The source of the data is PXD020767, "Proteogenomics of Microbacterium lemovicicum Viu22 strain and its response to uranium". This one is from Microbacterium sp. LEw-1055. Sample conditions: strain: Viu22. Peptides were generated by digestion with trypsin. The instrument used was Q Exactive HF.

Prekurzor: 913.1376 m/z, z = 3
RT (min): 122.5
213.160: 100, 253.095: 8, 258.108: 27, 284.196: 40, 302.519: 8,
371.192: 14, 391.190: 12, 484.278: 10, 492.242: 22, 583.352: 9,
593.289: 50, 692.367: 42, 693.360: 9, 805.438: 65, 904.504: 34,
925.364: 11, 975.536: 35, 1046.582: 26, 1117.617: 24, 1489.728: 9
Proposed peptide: LVAADLISQAEHDEQAAAVLVTTSER (near certain)
Formula: C116H193N33O43; Calculated mass: 2736.3930 Da; Mass error: -0.7 ppm; Intensity explained: 93%; Backbone bonds with an ion: 13 of 25; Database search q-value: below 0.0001; Neutral mass: 2736.391 Da; Order not fixed by the main ion series: L1-V2, A4-L6, I7-H12, D13-Q15, S24-R26
Marked peaks:
- 213.16: b2
- 253.10: int. HD
- 258.11: int. EQ
- 284.20: b3
- 371.19: int. AADL
- 391.19: y3
- 492.24: y4
- 583.35: b6
- 593.29: y5
- 692.37: y6
- 805.44: y7
- 904.50: y8
- 975.54: y9
- 1046.58: y10
- 1117.62: y11
- 1489.73: y14